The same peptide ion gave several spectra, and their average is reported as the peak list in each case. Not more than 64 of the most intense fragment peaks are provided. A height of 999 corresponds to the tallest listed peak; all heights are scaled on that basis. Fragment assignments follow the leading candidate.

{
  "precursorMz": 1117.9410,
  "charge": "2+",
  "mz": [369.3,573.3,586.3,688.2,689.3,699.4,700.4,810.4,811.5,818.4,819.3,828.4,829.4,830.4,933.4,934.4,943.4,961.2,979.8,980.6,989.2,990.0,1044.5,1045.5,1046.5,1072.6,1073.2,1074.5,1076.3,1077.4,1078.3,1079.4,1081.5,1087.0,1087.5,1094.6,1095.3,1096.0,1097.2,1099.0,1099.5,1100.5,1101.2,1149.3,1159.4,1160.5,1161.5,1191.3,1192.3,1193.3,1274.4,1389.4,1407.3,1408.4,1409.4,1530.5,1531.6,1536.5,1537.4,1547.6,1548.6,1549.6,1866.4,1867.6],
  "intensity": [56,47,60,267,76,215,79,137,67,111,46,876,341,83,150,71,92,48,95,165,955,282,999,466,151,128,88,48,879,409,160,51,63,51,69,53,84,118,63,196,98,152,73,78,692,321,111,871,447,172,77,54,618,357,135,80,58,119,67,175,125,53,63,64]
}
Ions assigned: y3 +PPR at 369.3, y5 +GC(+57.02) at 586.3, y6 +I at 699.4, y7 +E at 828.4, y8 +D at 943.4, y9 +T at 1044.5, y10 +D at 1159.4, y13 +C(+57.02)LD at 1547.6, y17++ at 989.2, b5 at 573.3, b6 +D at 688.2, b8 +C(+57.02)L at 961.2, b9 +D at 1076.3, b10 +D at 1191.3, b12 +TD at 1407.3, b13 +E at 1536.5, b16 +IGC(+57.02) at 1866.4, y7-H2O at 810.4, y13-NH3 at 1530.5, y17-H2O++ at 979.8, b12-H2O at 1389.4, a8 at 933.4, b6 13C at 689.3, y6 13C at 700.4, y7-H2O 13C at 811.5, y7 13C at 829.4, y9 13C at 1045.5, b9 13C at 1077.4, y10 13C at 1160.5, b10 13C at 1192.3, b12 13C at 1408.4, y13-NH3 13C at 1531.6, b13 13C at 1537.4, y13 13C at 1548.6, b16 13C at 1867.6
Candidate: C(+39.99)DGTRDC(+57.02)LDDTDEIGC(+57.02)PPR
P(correct): 99%
Lower-ranked matches: none in contention
Bonds covered: 11 of 18; From protein: Low-density lipoprotein receptor-related protein 2 (Lrp2, P98158); Location: 47-65; Taxon: Rattus norvegicus; Stretches of unproven order: C1-D2, G3-R5, C7-L8, G15-C16, P17-R19

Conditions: Taxonomy: Rattus norvegicus. Fragmentation method: CID. Fragments were measured at unit resolution, so match them within 0.5 m/z.